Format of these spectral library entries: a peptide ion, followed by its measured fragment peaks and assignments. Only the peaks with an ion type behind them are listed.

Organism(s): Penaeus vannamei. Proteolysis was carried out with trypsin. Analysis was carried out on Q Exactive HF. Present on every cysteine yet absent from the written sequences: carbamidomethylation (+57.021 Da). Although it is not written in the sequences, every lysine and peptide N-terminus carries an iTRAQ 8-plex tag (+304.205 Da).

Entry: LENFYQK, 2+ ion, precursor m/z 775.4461
136.076 242 immonium Y
390.298 145 a1
418.293 999 b1
451.315 525 y1
519.339 62 a2
547.337 287 b2
562.351 121 y2-NH3
579.376 130 y2
661.383 287 b3
742.442 121 y3
766.925 69 prec-NH3²⁺
780.456 100 a4
808.448 231 b4
971.517 132 b5
1003.552 86 y5
1099.572 116 b6
1132.590 101 y6
Probability correct: 0.99